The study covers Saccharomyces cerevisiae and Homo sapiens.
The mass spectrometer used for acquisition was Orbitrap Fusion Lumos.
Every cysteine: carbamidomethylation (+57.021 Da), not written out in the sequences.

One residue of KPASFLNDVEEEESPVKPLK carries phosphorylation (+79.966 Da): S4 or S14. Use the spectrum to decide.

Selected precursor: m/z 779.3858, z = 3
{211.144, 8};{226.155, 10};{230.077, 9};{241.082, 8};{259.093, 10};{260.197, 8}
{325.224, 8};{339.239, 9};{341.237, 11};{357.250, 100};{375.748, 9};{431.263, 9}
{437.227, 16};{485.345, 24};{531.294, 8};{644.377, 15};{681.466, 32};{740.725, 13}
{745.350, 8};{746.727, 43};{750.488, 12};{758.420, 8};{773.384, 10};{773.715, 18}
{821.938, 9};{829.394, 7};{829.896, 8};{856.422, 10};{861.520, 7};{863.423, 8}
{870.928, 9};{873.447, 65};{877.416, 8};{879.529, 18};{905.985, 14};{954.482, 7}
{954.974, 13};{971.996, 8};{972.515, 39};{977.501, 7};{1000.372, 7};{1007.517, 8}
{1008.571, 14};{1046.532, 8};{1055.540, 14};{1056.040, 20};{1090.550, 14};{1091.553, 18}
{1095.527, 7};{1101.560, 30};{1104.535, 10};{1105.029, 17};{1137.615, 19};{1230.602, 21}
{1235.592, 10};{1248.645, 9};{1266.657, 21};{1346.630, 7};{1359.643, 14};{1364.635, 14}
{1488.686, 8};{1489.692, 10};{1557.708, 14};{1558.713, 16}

Judged by b8 at 873.447, b9 at 972.515 and b10 at 1101.560, the fit is to S14 and not to S4. S14 is the site: KPASFLNDVEEEES(ph)PVKPLK.

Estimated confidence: high
Explained peaks:
mz,ion
211.144,int(PL)
226.155,b2
230.077,int(ND)
241.082,int(EE-H2O)
259.093,int(EE)
260.197,y2
325.224,int(PVK)
339.239,y3-H2O
341.237,y6(2+)
357.250,y3
375.748,y7-H3PO4(2+)
437.227,b8(2+)
485.345,y4
531.294,b5
644.377,b6
681.466,y6
746.727,p-H3PO4(3+)
750.488,y7-H3PO4
758.420,b7
773.384,p-H2O(3+)
773.715,p-NH3(3+)
856.422,b8-NH3
873.447,b8
877.416,b16-H3PO4(2+)
879.529,y8-H3PO4
972.515,b9
977.501,y8
1008.571,y9-H3PO4
1046.532,b19-H3PO4(2+)
1055.540,y19-H3PO4(2+)
1056.040,y19-H3PO4(2+) iso1
1095.527,b19(2+)
1101.560,b10
1104.535,y19(2+)
1105.029,y19(2+) iso1
1137.615,y10-H3PO4
1230.602,b11
1235.592,y10
1266.657,y11-H3PO4
1346.630,y11-H2O
1359.643,b12
1364.635,y11
1488.686,b13
1489.692,b13 iso1
1557.708,b14-H3PO4
1558.713,b14-H3PO4 iso1